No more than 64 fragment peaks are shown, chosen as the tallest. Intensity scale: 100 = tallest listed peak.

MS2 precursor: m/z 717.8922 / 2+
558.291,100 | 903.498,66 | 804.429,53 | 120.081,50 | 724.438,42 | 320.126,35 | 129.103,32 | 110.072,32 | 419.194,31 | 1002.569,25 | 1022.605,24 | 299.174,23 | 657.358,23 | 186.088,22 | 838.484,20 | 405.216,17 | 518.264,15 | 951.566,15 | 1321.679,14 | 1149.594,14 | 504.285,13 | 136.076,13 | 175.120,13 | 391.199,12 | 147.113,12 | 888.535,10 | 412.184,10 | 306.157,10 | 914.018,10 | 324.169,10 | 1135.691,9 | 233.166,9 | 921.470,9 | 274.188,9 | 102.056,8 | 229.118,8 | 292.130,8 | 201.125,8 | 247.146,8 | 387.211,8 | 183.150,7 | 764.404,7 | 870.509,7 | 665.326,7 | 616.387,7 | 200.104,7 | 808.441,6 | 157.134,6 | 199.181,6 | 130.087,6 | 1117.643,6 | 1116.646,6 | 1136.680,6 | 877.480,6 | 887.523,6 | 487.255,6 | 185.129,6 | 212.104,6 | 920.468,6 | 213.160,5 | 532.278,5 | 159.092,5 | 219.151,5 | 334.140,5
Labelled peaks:
- y1 +K, 147.11
- y5, 558.29
- y6 +V, 657.36
- y7 +F, 804.43
- y8 +V, 903.50
- y9 +V, 1002.57
- y12 +DGF, 1321.68
- b2 +ID, 229.12
- b5 +GFV, 532.28
- b8 +VFV, 877.48
- y1-H2O, 129.10
- y1-NH3, 130.09
- a2, 201.13
- a5, 504.29
- DGF internal, 320.13
- PNAE internal, 412.18
- DGFV internal, 419.19
- E immonium, 102.06
- F immonium, 120.08
Candidate: IDGFVVFVPNAEK
Match confidence: near certain, 99%
Mods: none | Formula: C68H103N15O19 | Calculated mass: 1433.7555 Da | Matched intensity: 51% | Taxon: Methanococcus maripaludis | Order not shown by the fragments: G3-F4, P9-E12

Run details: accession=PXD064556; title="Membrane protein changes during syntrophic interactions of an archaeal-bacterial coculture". The study's record names Nitratidesulfovibrio vulgaris str. Hildenborough and Methanococcus maripaludis S2. Experimental condition: material: whole cells; medium: CCMA medium, anaerobic, 37 °C; time: stationary phase. Protein cleavage by trypsin. Fragmentation: HCD; instrument: Orbitrap Exploris 480.